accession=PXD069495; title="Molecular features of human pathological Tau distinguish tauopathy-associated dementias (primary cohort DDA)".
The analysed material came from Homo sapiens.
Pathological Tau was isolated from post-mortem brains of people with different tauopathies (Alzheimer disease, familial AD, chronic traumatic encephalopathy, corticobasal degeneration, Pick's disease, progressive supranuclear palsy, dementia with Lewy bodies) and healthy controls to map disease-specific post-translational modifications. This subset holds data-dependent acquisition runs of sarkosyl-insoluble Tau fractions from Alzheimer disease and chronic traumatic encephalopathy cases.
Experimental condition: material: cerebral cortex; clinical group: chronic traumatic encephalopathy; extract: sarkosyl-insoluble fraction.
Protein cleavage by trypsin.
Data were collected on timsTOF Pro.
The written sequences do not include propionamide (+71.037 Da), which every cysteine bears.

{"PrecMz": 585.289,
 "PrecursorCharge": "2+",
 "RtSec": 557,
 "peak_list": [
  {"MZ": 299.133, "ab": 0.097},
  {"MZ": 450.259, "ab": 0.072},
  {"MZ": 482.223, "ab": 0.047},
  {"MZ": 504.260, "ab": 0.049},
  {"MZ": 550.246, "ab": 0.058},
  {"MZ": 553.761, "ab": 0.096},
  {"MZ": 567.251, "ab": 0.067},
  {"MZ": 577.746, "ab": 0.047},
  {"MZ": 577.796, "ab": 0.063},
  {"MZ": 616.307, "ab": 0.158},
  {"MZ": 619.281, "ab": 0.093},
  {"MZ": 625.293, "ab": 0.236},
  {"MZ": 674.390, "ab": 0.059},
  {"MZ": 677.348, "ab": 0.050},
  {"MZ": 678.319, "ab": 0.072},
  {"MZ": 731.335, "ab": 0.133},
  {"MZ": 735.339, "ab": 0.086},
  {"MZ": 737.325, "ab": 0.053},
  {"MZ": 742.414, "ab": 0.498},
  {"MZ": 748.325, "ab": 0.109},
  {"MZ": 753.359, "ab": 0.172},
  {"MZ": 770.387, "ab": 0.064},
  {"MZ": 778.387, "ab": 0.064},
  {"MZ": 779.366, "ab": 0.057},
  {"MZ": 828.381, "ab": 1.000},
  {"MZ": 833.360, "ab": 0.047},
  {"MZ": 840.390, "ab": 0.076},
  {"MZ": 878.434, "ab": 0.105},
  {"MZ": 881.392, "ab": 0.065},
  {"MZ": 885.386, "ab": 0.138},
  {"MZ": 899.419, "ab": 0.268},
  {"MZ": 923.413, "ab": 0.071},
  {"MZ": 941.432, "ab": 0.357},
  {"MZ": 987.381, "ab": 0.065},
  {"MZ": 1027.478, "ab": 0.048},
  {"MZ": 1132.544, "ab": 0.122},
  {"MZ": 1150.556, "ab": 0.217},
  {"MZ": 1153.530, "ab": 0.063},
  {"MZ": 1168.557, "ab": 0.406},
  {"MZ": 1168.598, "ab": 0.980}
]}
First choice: AAQAPDGASEPR (highly likely, 90%)
Modifications: none
Calculated monoisotopic mass: 1168.5473 Da
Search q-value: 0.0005
Source protein: Breakpoint cluster region protein (BCR, P11274)
Organism: Homo sapiens
Neutral mass: 1168.563 Da
Order taken from the database: G7-R12
Fragment annotation: 828.381 -> y8 | 899.419 -> y9 | 616.307 -> y6 | 731.335 -> y7 | 1027.478 -> y10